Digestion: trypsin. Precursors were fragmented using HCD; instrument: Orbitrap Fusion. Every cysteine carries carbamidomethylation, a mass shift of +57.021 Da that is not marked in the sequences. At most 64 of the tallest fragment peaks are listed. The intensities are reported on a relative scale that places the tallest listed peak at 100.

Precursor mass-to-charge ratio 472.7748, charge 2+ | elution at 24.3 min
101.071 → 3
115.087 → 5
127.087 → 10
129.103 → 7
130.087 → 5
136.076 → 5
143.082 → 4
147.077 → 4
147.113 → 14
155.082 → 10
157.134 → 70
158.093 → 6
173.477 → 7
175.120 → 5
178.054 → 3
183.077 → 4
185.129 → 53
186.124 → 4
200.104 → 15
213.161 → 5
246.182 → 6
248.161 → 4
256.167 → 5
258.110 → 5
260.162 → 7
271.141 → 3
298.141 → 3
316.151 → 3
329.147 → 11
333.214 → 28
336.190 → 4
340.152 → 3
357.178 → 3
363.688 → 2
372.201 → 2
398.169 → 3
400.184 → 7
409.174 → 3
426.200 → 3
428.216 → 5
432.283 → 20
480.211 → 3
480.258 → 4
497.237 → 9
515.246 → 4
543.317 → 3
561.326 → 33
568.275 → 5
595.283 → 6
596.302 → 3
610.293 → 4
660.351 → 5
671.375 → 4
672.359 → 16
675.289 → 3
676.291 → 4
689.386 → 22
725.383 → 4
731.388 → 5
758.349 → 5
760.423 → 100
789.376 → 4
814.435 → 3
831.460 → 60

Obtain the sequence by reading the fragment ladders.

Precursor m/z 472.7748, charge 2+, neutral mass 943.535 Da.

Reading the y ions from the C-terminus, with water plus a proton (19.018) as the start:
y1 147.113: +128.095 = K
y2 246.182: +99.069 = V
y3 333.214: +87.032 = S
y4 432.283: +99.069 = V
y5 561.326: +129.043 = E
y6 689.386: +128.060 = Q
y7 760.423: +71.037 = A
y8 831.460: +71.037 = A
MH+ - last y ion: 113.08 = L/I

b ions, from the N-terminus, starting at a proton (1.007):
b2 185.129: +184.122 = a gap consistent with A + L/I
b3 256.167: +71.038 = A

So the match is LAAQEVSVK, and its mass works out to 943.534 Da. The ladders do not distinguish L from I.

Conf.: very strong
Labelled peaks: 147.113 = y1 | 246.182 = y2 | 333.214 = y3 | 432.283 = y4 | 561.326 = y5 | 689.386 = y6 | 760.423 = y7 | 831.460 = y8 | 185.129 = b2 | 256.167 = b3 | 129.103 = y1-H2O | 130.087 = y1-NH3 | 543.317 = y5-H2O | 671.375 = y6-H2O | 672.359 = y6-NH3 | 336.190 = y6-H2O^2 | 372.201 = y7-NH3^2 | 814.435 = y8-NH3 | 157.134 = a2 | 115.087 = int(AA-CO) | 143.082 = int(AA) | 200.104 = int(AQ) | 258.110 = int(QE) | 271.141 = int(AAQ) | 298.141 = int(EVS-H2O) | 316.151 = int(EVS) | 329.147 = int(AQE) | 357.178 = int(QEV) | 400.184 = int(AAQE) | 428.216 = int(AQEV) | 101.071 = immonium Q